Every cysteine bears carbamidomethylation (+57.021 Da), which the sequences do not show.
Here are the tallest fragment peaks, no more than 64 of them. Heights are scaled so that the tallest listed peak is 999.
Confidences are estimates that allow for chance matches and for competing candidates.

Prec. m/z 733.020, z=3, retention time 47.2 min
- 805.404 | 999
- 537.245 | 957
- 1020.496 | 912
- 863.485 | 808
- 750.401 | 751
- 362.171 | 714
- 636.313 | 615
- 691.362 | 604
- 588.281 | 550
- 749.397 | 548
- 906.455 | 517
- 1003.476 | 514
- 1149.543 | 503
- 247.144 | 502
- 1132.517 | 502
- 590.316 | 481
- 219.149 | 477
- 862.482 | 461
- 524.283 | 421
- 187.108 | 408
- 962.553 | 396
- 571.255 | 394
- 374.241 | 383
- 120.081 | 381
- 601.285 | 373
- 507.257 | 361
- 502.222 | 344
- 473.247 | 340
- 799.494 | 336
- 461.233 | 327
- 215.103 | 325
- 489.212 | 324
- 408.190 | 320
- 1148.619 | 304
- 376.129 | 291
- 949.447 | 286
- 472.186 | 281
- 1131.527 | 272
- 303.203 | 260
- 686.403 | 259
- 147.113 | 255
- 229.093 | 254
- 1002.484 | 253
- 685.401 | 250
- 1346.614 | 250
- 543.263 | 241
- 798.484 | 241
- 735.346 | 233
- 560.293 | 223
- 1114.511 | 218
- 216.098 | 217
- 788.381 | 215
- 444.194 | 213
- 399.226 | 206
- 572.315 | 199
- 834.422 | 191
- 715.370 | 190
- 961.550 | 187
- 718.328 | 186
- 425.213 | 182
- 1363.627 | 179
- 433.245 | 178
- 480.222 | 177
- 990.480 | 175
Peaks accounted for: {"y8": 805.404, "y10": 1020.496, "internal FVD": 362.171, "y7": 691.362, "b6": 588.281, "y9": 906.455, "y10-NH3": 1003.476, "y11": 1149.543, "internal VF": 247.144, "y11-NH3": 1132.517, "y6": 590.316, "internal VF-CO": 219.149, "b6-CH4SO": 524.283, "internal VD-CO": 187.108, "b6-NH3": 571.255, "y4": 374.241, "imm. F": 120.081, "internal VD": 215.103, "b5": 489.212, "b4": 376.129, "b9": 949.447, "b5-NH3": 472.186, "y11-H2O": 1131.527, "y3": 303.203, "y1": 147.113, "b3": 229.093, "y10-H2O": 1002.484, "y13-NH3": 1346.614, "b7": 735.346, "internal NT": 216.098, "y8-NH3": 788.381, "b8": 834.422, "b7-NH3": 718.328, "b5-CH4SO": 425.213, "y13": 1363.627}
Matches: {"GGNM[Oxidation]LVFVDVENTNTSEAGVK": 0.99}
Intensity explained: 57%
Cleavages seen: 16 of 20
Organism: Homo sapiens

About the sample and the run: Sample origin: Homo sapiens. Protease: trypsin. Precursors were fragmented using HCD.